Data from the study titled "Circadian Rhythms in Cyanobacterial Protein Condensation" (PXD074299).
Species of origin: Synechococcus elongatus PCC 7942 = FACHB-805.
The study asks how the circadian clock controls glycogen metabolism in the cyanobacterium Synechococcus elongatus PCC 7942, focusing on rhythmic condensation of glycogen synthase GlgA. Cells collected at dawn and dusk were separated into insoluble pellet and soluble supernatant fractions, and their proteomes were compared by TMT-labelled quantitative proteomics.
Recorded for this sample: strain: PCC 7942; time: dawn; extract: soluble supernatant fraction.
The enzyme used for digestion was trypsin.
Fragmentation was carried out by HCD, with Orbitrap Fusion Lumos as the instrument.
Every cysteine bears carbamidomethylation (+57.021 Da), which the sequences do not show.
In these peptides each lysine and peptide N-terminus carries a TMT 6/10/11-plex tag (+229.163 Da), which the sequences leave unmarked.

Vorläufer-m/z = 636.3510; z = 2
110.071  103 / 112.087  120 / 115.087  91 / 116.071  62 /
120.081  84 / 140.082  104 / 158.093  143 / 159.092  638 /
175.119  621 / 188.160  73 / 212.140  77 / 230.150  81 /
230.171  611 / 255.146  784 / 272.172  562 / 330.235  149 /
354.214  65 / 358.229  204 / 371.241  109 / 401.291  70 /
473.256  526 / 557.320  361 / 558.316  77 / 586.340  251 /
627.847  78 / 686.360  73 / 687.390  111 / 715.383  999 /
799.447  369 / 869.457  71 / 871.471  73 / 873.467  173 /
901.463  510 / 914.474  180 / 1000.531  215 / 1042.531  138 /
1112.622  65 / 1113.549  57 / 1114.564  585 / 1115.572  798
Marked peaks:
112.087,immonium R-NH3
158.093,y1-NH3
159.092,immonium W
175.119,y1
230.171,cleaved tag
255.146,y2-NH3
272.172,y2
330.235,a1
354.214,y3-NH3
358.229,b1
371.241,y3
473.256,b2
557.320,y4
558.316,y4 isotope
586.340,b3
686.360,y5
687.390,a4
715.383,b4
799.447,y6
873.467,a5
901.463,b5
914.474,y7
1000.531,b6
Best match: QDLEWVPR
Match confidence: confident
Other possibilities: none close
Molecular formula: C55[13C]4H91N14[15N]O16 | Monoisotopic mass: 1270.6873 Da | Error: +0.1 ppm | Share of listed intensity explained: 75% | Cleavages seen: 7 of 7 | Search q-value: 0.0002